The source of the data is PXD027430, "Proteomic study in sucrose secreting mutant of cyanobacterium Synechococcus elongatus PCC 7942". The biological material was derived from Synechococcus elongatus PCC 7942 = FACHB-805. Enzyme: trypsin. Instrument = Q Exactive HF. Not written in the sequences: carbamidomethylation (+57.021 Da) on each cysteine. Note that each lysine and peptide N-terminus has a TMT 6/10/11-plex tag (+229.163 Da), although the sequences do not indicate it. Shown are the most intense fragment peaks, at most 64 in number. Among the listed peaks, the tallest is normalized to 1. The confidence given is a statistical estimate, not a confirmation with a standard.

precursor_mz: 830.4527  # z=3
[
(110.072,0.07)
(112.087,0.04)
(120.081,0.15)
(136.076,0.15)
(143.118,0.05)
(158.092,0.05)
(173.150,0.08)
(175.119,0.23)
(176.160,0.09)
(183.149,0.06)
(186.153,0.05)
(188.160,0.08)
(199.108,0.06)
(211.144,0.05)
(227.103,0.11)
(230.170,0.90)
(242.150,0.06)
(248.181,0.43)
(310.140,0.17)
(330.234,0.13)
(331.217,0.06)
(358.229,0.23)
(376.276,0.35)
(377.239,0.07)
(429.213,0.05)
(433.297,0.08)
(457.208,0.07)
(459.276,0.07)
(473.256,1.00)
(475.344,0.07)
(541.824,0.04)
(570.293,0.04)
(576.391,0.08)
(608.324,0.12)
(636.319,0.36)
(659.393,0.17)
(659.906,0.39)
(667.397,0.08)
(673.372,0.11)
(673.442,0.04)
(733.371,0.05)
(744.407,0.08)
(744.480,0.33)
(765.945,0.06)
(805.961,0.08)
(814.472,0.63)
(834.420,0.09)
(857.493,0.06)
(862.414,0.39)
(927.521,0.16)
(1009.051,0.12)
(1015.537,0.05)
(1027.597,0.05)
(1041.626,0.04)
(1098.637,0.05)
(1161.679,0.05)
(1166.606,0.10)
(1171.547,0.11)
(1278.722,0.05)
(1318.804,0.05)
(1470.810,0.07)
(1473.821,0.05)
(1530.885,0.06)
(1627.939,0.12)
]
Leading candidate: QDYPEPPDFIASRPATVK (high)
Calculated mass: 2488.3368 Da
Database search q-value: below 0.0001
From protein: DUF1823 domain-containing protein (Synpcc7942_0286, Q31RK1)
Precursor neutral mass: 2488.336 Da
Residues whose order the peaks leave open: P7-D8, F9-R13, P14-A15
What each peak is:
[
(110.072,0.07) unassigned
(112.087,0.04) immonium R-NH3
(120.081,0.15) immonium F
(136.076,0.15) immonium Y
(143.118,0.05) unassigned
(158.092,0.05) unassigned
(173.150,0.08) unassigned
(175.119,0.23) unassigned
(176.160,0.09) unassigned
(183.149,0.06) unassigned
(186.153,0.05) unassigned
(188.160,0.08) unassigned
(199.108,0.06) int PE-CO
(211.144,0.05) unassigned
(227.103,0.11) int PE
(230.170,0.90) whole tag
(242.150,0.06) unassigned
(248.181,0.43) unassigned
(310.140,0.17) int PPD
(330.234,0.13) a1
(331.217,0.06) unassigned
(358.229,0.23) b1
(376.276,0.35) y1
(377.239,0.07) unassigned
(429.213,0.05) unassigned
(433.297,0.08) unassigned
(457.208,0.07) int PPDF
(459.276,0.07) unassigned
(473.256,1.00) b2
(475.344,0.07) y2
(541.824,0.04) unassigned
(570.293,0.04) int PPDFI
(576.391,0.08) y3
(608.324,0.12) a3
(636.319,0.36) b3
(659.393,0.17) unassigned
(659.906,0.39) y10 2+
(667.397,0.08) unassigned
(673.372,0.11) unassigned
(673.442,0.04) unassigned
(733.371,0.05) b4
(744.407,0.08) unassigned
(744.480,0.33) y5
(765.945,0.06) y12 2+
(805.961,0.08) y13-NH3 2+
(814.472,0.63) y13 2+
(834.420,0.09) a5
(857.493,0.06) unassigned
(862.414,0.39) b5
(927.521,0.16) y15 2+
(1009.051,0.12) y16 2+
(1015.537,0.05) unassigned
(1027.597,0.05) unassigned
(1041.626,0.04) y8-NH3
(1098.637,0.05) unassigned
(1161.679,0.05) unassigned
(1166.606,0.10) unassigned
(1171.547,0.11) b8
(1278.722,0.05) unassigned
(1318.804,0.05) y10
(1470.810,0.07) unassigned
(1473.821,0.05) unassigned
(1530.885,0.06) y12
(1627.939,0.12) y13
]